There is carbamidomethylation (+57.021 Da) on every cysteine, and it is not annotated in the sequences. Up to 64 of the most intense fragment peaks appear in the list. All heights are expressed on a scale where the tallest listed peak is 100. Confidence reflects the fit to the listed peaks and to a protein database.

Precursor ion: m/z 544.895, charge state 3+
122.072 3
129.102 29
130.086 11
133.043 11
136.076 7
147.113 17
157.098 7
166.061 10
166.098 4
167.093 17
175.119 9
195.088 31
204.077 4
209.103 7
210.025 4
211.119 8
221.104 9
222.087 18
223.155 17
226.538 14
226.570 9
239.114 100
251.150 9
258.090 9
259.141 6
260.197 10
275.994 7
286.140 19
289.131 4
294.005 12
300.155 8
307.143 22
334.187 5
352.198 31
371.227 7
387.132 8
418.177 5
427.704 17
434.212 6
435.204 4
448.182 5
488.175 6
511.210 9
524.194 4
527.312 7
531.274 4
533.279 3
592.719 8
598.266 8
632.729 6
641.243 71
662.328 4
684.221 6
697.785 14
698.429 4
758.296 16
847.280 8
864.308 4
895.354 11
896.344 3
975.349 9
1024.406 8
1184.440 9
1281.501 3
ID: THIPCEHCYQCK
Est. probability: 99%
PTMs: only the fixed ones
Molecular formula: C67H101N21O21S3
Matched intensity: 63%
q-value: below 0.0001
Order not shown by the fragments: none
What each peak is: [(147.113, "y1"), (307.143, "y2"), (435.204, "y3"), (598.266, "y4"), (758.296, "y5"), (895.354, "y6"), (448.182, "y6++"), (1024.406, "y7"), (1184.440, "y8"), (592.719, "y8++"), (641.243, "y9++"), (697.785, "y10++"), (511.210, "y11+++"), (239.114, "b2"), (352.198, "b3"), (129.102, "y1-H2O"), (130.086, "y1-NH3"), (289.131, "y2-H2O"), (418.177, "y3-NH3"), (632.729, "y9-NH3++"), (221.104, "b2-H2O"), (334.187, "b3-H2O"), (211.119, "a2"), (223.155, "HI-CO internal"), (251.150, "HI internal"), (258.090, "PC internal"), (387.132, "PCE internal"), (524.194, "PCEH internal"), (684.221, "PCEHC internal"), (133.043, "imm C(cam)"), (136.076, "imm Y")]

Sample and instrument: Organism: Fervidobacterium pennivorans DSM 9078. Sample details: strain: DSM 9078; genome: CP003260. Digestion enzyme: trypsin. Instrument | Orbitrap Exploris 480.